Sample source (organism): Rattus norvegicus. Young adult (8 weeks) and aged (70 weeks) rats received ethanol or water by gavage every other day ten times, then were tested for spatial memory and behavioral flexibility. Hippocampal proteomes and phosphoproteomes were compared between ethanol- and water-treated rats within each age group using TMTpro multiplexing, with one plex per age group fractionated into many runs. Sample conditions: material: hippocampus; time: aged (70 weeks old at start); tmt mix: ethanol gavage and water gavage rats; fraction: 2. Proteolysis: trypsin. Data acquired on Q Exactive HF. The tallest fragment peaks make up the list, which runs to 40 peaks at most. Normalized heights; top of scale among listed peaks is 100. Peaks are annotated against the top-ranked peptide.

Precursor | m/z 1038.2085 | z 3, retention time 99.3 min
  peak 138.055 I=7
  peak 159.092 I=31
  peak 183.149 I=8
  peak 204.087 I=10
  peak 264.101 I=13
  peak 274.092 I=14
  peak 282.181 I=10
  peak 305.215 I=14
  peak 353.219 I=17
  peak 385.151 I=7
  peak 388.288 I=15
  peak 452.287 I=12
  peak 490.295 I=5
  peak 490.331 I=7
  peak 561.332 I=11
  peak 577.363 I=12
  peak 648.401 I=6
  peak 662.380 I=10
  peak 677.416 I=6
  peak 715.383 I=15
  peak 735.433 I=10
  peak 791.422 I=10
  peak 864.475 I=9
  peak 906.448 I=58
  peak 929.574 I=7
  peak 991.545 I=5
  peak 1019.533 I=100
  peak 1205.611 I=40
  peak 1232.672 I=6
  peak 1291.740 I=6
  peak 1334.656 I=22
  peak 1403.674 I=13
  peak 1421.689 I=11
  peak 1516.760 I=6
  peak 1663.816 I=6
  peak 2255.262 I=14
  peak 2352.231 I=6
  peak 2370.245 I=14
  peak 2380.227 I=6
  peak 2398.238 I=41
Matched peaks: 159.092 -> immonium W, 264.101 -> y2, 282.181 -> internal-PIA, 305.215 -> tag ion, 353.219 -> internal-PIAA, 452.287 -> internal-PIAAV, 490.295 -> b2, 490.331 -> internal-GK(tmtpro), 561.332 -> b3, 577.363 -> internal-SGK(tmtpro), 648.401 -> internal-ASGK(tmtpro), 662.380 -> b4, 715.383 -> y7, 791.422 -> b5, 906.448 -> b6, 991.545 -> a7, 1019.533 -> b7, 1205.611 -> b8, 1291.740 -> y10, 1334.656 -> b9, 1403.674 -> b10-H2O, 1421.689 -> b10, 1516.760 -> b11-H2O, 1663.816 -> b12, 2370.245 -> a17, 2380.227 -> b17-H2O, 2398.238 -> b17
Peptide matches:
1) (tmtpro)-NAATEDLWESLESASGK(tmtpro)PIAAVMN - 99%
Mods: a TMTpro tag on the N-terminus and a TMTpro tag on K17
Precursor mass error: -0.2 ppm
Intensity explained: 81%
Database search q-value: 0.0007
Protein's organism: Rattus norvegicus
Order taken from the database: N1-A2, L11-E12, S13-A14, S15-K17, P18-V22, M23-N24